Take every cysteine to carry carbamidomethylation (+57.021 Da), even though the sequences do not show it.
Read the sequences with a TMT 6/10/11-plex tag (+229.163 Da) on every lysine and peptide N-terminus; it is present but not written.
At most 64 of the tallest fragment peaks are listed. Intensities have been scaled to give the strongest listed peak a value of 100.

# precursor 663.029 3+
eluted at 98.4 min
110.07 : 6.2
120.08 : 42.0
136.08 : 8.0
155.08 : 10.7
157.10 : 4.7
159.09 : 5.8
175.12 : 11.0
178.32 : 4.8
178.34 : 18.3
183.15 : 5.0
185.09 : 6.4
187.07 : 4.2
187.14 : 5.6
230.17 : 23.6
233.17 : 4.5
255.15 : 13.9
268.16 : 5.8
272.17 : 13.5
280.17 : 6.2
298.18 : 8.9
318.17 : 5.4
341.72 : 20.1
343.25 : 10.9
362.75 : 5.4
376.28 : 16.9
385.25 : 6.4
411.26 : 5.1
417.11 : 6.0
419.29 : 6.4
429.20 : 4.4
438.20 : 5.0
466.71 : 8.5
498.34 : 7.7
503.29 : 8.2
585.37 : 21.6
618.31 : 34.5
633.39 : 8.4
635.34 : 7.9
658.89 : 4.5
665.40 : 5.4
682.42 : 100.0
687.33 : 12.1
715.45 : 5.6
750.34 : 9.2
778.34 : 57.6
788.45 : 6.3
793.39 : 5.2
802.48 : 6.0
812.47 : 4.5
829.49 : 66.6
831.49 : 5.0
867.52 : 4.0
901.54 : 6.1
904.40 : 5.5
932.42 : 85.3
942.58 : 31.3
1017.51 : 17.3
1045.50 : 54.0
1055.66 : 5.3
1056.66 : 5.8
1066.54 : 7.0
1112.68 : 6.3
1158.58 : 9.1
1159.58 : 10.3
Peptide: LCDCPGLIFPSLLPR
Estimated confidence: near certain, 99%
Backbone bonds with an ion: 14 of 14
Organism: Homo sapiens
Stretches of unproven order: none
Fragment annotation:
110.07 : 6.2 = n/a
120.08 : 42.0 = Imm-F
136.08 : 8.0 = n/a
155.08 : 10.7 = internal-PG
157.10 : 4.7 = internal-PS-CO
159.09 : 5.8 = n/a
175.12 : 11.0 = y1
178.32 : 4.8 = n/a
178.34 : 18.3 = n/a
183.15 : 5.0 = n/a
185.09 : 6.4 = internal-PS
187.07 : 4.2 = n/a
187.14 : 5.6 = n/a
230.17 : 23.6 = whole tag
233.17 : 4.5 = n/a
255.15 : 13.9 = y2-NH3
268.16 : 5.8 = internal-PGL
272.17 : 13.5 = y2
280.17 : 6.2 = internal-PSL-H2O
298.18 : 8.9 = internal-PSL
318.17 : 5.4 = n/a
341.72 : 20.1 = y6++
343.25 : 10.9 = b1
362.75 : 5.4 = n/a
376.28 : 16.9 = n/a
385.25 : 6.4 = y3
411.26 : 5.1 = internal-PSLL
417.11 : 6.0 = n/a
419.29 : 6.4 = n/a
429.20 : 4.4 = n/a
438.20 : 5.0 = n/a
466.71 : 8.5 = n/a
498.34 : 7.7 = y4
503.29 : 8.2 = b2
585.37 : 21.6 = y5
618.31 : 34.5 = b3
633.39 : 8.4 = n/a
635.34 : 7.9 = n/a
658.89 : 4.5 = n/a
665.40 : 5.4 = y6-NH3
682.42 : 100.0 = y6
687.33 : 12.1 = n/a
715.45 : 5.6 = n/a
750.34 : 9.2 = a4
778.34 : 57.6 = b4
788.45 : 6.3 = n/a
793.39 : 5.2 = n/a
802.48 : 6.0 = n/a
812.47 : 4.5 = y7-NH3
829.49 : 66.6 = y7
831.49 : 5.0 = n/a
867.52 : 4.0 = n/a
901.54 : 6.1 = n/a
904.40 : 5.5 = n/a
932.42 : 85.3 = b6
942.58 : 31.3 = y8
1017.51 : 17.3 = a7
1045.50 : 54.0 = b7
1055.66 : 5.3 = y9
1056.66 : 5.8 = y9 M+1
1066.54 : 7.0 = n/a
1112.68 : 6.3 = y10
1158.58 : 9.1 = b8
1159.58 : 10.3 = b8 M+1

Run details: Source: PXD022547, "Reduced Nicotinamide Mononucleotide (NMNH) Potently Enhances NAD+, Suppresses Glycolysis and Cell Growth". The specimen is from Homo sapiens. Protease for the digest: trypsin. Spectra from Orbitrap Fusion Lumos, fragmentation method HCD.